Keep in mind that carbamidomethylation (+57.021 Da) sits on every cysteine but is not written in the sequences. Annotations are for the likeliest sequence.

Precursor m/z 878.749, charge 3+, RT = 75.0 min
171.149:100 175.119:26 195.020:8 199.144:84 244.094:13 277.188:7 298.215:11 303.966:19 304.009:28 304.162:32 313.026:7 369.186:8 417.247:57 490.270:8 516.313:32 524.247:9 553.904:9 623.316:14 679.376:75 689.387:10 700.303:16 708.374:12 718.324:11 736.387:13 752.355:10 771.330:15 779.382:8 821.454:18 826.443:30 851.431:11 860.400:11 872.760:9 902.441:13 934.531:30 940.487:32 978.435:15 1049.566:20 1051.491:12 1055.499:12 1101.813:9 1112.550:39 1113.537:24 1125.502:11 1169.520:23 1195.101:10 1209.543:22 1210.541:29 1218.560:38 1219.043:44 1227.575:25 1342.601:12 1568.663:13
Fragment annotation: 175.12 = y1 | 304.16 = y2 | 417.25 = y3 | 516.31 = y4 | 679.38 = y5 | 826.44 = y6 | 940.49 = y7 | 1055.50 = y8 | 1112.55 = y9 | 1227.58 = y10 | 1342.60 = y11 | 1125.50 = y19^2 | 1218.56 = y21^2 | 199.14 = b2 | 298.22 = b3 | 708.37 = b7 | 821.45 = b8 | 934.53 = b9 | 1049.57 = b10 | 978.44 = b18^2 | 1209.54 = y10-H2O | 1210.54 = y10-NH3 | 1568.66 = y13-NH3 | 171.15 = a2 | 872.76 = precursor-H2O^3 | 244.09 = int DQ
Peptide candidates:
  VVVSGEHIIDQDDDGDNFYVIER	very strong, 99%
Molecular formula: C114H172N30O42; Monoisotopic mass: 2633.2245 Da; Intensity explained: 69%; Bonds covered: 18 of 22; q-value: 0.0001; Protein: cAMP-dependent protein kinase type II-beta regulatory subunit (prkar2b, A0A8M6Z4G7); Residues: 159-181; Protein's organism: Danio rerio

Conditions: Species: Danio rerio. Sample conditions: material: photoreceptor outer segments (retina); genotype: bbs1 knockout; time: adult, 5 months; extract: sucrose gradient enriched outer segments. Digestion was done with trypsin. Note that the data were acquired on Q Exactive HF with HCD fragmentation.